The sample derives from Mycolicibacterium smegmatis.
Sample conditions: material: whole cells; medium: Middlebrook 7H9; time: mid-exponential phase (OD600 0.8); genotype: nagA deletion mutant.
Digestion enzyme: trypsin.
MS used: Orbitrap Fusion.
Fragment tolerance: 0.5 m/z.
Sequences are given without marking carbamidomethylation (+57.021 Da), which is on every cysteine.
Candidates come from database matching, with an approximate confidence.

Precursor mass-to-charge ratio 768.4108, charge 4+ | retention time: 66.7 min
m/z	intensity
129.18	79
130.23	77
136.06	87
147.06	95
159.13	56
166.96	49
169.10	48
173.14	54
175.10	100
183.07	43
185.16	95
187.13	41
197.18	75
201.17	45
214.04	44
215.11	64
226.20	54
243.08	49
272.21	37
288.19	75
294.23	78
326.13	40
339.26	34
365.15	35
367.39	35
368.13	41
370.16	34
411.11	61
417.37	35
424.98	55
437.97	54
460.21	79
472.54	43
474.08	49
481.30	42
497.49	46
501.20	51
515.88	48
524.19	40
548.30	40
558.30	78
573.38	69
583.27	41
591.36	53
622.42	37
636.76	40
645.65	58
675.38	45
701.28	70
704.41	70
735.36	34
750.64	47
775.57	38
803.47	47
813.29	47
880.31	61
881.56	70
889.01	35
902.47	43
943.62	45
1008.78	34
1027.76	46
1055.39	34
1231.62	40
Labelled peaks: y1 = 175.10; b8++ = 424.98; y4 = 460.21; y5 = 573.38; y6 = 701.28; b7 = 735.36
Best hit: DKGHSPLLVACDLQRPGAVNQLQIVGER
Estimated confidence: very likely, 90%
Not ruled out: none found
Formula: C131H220N42O41S
Monoisotopic mass: 3069.6142 Da
Error: -0.0 ppm
Matched intensity: 12%
Bonds covered: 6 of 27
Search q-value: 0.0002
Protein match: Signal recognition particle protein (ffh, A0QV32)
Observed mass: 3069.614 Da